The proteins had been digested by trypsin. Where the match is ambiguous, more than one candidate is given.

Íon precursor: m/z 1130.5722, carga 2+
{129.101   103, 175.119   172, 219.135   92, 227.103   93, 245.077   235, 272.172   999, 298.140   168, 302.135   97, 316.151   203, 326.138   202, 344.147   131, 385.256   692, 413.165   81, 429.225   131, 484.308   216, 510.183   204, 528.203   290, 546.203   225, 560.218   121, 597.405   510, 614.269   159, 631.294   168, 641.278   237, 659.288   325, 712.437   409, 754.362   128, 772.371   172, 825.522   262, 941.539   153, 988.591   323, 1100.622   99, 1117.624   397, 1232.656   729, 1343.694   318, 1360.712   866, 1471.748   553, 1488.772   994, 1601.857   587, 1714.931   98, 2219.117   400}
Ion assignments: y1 175.119 | y2 272.172 | y3 385.256 | y5 597.405 | y6 712.437 | y7 825.522 | y8 988.591 | y9 1117.624 | y10 1232.656 | y11 1360.712 | y12 1488.772 | y13 1601.857 | y14 1714.931 | b2 245.077 | b3 344.147 | b5 546.203 | b6 659.288 | b7 772.371 | y11-NH3 1343.694 | y12-NH3 1471.748 | b3-H2O 326.138 | b4-H2O 413.165 | b6-H2O 641.278 | b7-H2O 754.362 | a3 316.151 | a6 631.294 | int DVS 302.135
ID: EDVSDLLQQDEYIDLVIPR
Estimated confidence: 99%
Runners-up: nothing close
Backbone bonds with an ion: 15 of 18
Observed mass: 2259.130 Da
Order not fixed by the main ion series: E1-D2, S4-D5, L15-V16